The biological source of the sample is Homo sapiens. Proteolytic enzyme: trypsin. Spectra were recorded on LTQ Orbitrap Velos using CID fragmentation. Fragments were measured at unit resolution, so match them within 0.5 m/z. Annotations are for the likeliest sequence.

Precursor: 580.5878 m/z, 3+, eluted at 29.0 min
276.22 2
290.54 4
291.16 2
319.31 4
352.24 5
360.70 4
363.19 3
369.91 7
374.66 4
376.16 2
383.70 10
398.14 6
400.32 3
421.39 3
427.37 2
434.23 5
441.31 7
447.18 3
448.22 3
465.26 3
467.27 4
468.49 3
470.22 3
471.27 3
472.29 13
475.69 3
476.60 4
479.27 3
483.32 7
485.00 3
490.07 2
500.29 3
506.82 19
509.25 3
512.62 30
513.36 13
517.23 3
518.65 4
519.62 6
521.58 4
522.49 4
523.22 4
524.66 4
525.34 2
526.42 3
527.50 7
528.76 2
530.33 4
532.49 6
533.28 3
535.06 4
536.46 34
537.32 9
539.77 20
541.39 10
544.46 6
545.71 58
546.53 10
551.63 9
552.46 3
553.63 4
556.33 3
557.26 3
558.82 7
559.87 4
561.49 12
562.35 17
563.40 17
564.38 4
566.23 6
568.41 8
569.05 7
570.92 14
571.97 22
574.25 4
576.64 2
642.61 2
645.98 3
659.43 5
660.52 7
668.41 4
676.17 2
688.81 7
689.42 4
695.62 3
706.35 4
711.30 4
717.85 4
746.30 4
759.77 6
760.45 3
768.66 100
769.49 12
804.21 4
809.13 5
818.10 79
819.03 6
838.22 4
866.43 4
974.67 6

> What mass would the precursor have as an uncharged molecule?
1738.742 Da, i.e. (m/z − 1.00728) × 3.

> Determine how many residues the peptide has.
Length: 16 residues.

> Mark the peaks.
465.26: b_4 | 383.70: b_7 2+ +DGE | 541.39: b_10 2+ +DSL | 768.66: b_14 2+ | 512.62: b_14 3+ | 818.10: b_15 2+ +V | 545.71: b_15 3+ | 571.97: y_11-H2O 2+ | 562.35: b_5-H2O

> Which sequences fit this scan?
RGHNDGEDSLTHTDVS
How sure: high, 99%
Competing matches: nothing close